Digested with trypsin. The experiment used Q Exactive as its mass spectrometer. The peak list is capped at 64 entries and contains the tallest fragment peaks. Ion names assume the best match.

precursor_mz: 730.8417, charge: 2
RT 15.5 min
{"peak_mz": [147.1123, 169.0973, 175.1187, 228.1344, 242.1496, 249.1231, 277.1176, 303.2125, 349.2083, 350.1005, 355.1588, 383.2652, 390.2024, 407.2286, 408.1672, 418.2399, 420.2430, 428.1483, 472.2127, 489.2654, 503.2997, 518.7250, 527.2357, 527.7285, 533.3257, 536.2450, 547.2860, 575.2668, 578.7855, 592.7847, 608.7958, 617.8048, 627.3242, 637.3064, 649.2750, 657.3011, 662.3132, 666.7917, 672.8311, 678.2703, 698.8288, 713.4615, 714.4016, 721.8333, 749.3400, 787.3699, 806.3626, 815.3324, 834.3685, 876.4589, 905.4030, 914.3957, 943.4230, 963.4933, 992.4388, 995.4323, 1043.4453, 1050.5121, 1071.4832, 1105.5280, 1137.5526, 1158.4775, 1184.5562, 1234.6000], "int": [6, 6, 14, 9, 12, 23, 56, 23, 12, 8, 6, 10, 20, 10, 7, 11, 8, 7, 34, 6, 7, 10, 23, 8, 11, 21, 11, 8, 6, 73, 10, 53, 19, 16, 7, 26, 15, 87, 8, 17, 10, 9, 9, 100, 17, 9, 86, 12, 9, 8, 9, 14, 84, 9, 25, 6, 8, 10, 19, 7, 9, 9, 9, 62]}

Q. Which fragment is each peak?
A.
* 721.8333 = prec-H2O^2
* 806.3626 = y7
* 943.4230 = y8
* 592.7847 = y10^2
* 277.1176 = b2
* 472.2127 = y8^2
* 657.3011 = y11^2
* 303.2125 = y2
* 249.1231 = a2
* 527.2357 = y9-H2O^2
* 536.2450 = y9^2
* 390.2024 = b3
* 1071.4832 = y9
* 749.3400 = y6
* 637.3064 = b5-H2O
* 662.3132 = y5
* 914.3957 = b8
* 242.1496 = internal LQ
* 418.2399 = y3
* 547.2860 = y4
* 1158.4775 = b10
* 1184.5562 = y10
* 527.7285 = y9-NH3^2
* 1043.4453 = b9
* 649.2750 = b11-NH3^2
* 147.1123 = y1

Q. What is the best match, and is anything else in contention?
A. FELQHGSDEDRK
Conf.: 0.99

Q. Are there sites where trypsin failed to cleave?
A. Yes; the enzyme missed 1, after R11.

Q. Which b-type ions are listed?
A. b2, b3, b8, b9 and b10.

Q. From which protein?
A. Protein STABILIZED1 (STA1, Q9ZT71), residues 969 to 980; the same sequence is also encoded elsewhere (other genes: 3).